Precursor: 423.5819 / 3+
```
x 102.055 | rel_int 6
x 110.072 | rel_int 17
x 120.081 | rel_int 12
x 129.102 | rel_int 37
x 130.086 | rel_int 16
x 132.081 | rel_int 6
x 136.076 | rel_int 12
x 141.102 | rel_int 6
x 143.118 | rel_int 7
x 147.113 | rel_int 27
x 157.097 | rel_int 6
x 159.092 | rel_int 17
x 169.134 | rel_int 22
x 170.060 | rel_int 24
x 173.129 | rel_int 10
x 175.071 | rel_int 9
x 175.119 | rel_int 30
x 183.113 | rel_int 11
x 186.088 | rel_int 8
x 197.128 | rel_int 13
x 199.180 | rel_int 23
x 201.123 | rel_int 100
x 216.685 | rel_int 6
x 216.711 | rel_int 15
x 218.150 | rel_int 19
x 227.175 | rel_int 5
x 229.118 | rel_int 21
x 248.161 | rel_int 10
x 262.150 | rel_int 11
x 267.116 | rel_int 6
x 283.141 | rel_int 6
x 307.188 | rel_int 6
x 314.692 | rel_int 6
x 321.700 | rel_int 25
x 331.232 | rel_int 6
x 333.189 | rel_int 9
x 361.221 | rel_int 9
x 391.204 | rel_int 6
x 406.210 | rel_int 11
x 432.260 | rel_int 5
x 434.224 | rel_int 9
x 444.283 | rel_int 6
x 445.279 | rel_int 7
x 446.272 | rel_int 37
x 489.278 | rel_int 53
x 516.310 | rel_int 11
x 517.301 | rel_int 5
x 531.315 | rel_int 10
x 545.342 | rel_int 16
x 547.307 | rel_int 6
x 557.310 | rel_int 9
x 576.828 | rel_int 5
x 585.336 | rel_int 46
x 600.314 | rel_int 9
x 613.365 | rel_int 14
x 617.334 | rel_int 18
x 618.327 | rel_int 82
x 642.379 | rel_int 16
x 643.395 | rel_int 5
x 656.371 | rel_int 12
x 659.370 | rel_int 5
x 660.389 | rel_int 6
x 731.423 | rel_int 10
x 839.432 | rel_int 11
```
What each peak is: 147.11 is y1, 218.15 is y2, 331.23 is y3, 445.28 is y4, 516.31 is y5, 613.37 is y6, 307.19 is y6++, 585.34 is y11++, 157.10 is b2, 656.37 is b6, 130.09 is y1-NH3, 201.12 is y2-NH3, 576.83 is y11-NH3++, 129.10 is a2, 283.14 is int PAN, 102.06 is E immonium
Best hit: VGIRETPANLAK
Match confidence: 99%
Modified residues: none
Mass error: -0.8 ppm
Intensity explained: 32%
Bonds covered: 8 of 11
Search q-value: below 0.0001
Protein: Phenylalanine--tRNA ligase beta subunit (Farsb, Q9WUA2)
Position in protein: 318-329
Species: Mus musculus

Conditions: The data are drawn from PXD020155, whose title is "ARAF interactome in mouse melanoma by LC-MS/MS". The biological source of the sample is Mus musculus. Experimental condition: strain: NRAS-mutated mouse melanoma cells; material: cultured melanoma cells; medium: HAM F-12 with 10% fetal bovine serum; extract: anti-ARAF immunoprecipitation, on-bead tryptic digest. Enzymatic digestion was performed using trypsin. Instrument and fragmentation method: Q Exactive HF-X, HCD.